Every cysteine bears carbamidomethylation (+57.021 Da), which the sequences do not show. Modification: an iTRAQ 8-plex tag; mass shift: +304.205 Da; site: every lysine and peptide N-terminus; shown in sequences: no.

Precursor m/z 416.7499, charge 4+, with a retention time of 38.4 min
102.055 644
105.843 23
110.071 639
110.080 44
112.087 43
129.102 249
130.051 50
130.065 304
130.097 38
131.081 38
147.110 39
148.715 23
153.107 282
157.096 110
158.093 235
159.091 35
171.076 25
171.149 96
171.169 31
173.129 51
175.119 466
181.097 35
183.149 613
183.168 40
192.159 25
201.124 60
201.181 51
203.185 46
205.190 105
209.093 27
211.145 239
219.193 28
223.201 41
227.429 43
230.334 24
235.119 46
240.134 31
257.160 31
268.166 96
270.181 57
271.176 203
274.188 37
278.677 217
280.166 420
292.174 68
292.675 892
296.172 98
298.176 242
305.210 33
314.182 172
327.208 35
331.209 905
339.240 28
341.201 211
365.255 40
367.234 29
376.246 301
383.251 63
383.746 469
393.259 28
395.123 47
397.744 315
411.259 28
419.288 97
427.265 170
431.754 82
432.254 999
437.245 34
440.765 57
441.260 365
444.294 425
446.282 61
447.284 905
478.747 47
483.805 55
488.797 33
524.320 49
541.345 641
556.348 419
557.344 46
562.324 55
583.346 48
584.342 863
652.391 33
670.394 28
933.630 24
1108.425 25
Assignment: AAHPLSIEPIGVR (near certain, 99%)
Modified residues: only the fixed ones; Formula: C68[13C]7H126N21[15N]O20; Explained intensity: 80%; Protein match: Ceruloplasmin (CP, A0A452EK60); Residues: 469-481; Taxon: Capra hircus; Neutral mass: 1662.970 Da; Order not shown by the fragments: none
Assigned peaks: {"175.119": "y1", "274.188": "y2", "331.209": "y3", "444.294": "y4", "541.345": "y5", "271.176": "y5 2+", "670.394": "y6", "376.246": "b1", "447.284": "b2", "584.342": "b3", "292.675": "b3 2+", "341.201": "b4 2+", "397.744": "b5 2+", "441.260": "b6 2+", "562.324": "b8 2+", "158.093": "y1-NH3", "257.160": "y2-NH3", "314.182": "y3-NH3", "427.265": "y4-NH3", "524.320": "y5-NH3", "432.254": "b6-H2O 2+", "488.797": "b7-H2O 2+", "419.288": "a2", "556.348": "a3", "129.102": "internal GV-CO", "157.096": "internal GV", "173.129": "internal LS-CO", "183.149": "internal PL-CO", "201.124": "internal LS", "211.145": "internal PL", "235.119": "internal HP", "268.166": "internal PIG", "270.181": "internal IGV", "280.166": "internal PLS-H2O", "298.176": "internal PLS", "367.234": "internal PIGV", "411.259": "internal PLSI", "102.055": "imm(E)", "110.071": "imm(H)", "112.087": "imm(R-NH3)", "305.210": "cleaved tag"}

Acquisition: The sample is from Capra hircus. Experimental condition: strain: Anhui white goat; material: ovary; itraq mix: prepubertal and pubertal ovaries. Enzyme: trypsin. These spectra were measured on Q Exactive HF.